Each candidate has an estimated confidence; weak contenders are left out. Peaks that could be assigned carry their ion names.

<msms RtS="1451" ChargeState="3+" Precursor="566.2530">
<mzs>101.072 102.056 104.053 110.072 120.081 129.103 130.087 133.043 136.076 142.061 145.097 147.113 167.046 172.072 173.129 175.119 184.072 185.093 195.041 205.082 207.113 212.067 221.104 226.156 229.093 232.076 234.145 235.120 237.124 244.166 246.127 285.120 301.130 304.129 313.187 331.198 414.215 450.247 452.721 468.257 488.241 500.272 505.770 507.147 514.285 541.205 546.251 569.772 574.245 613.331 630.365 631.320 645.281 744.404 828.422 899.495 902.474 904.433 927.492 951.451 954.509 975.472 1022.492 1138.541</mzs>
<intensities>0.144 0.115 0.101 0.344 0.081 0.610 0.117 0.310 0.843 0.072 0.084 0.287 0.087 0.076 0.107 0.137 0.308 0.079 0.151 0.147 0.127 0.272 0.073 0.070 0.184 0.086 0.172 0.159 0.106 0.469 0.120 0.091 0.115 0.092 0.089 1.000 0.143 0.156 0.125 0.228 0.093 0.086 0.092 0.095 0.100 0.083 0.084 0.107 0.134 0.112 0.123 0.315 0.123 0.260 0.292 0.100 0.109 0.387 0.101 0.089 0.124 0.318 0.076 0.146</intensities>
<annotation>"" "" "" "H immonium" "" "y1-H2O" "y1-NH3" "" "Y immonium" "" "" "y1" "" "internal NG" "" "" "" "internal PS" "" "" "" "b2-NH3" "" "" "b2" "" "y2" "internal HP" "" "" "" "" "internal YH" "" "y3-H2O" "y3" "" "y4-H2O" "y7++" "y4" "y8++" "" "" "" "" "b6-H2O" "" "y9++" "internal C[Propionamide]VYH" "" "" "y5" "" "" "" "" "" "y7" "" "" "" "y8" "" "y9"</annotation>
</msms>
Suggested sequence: NNGDGTYAC[Propionamide]VYHPSK (75%)

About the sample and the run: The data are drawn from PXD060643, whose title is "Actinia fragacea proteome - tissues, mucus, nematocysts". The sample was taken from Actinia fragacea. Conditions of this sample: extract: SDT buffer protein extract, trypsin digest. Digestion of the proteins employed trypsin. Setup: Q Exactive HF, HCD.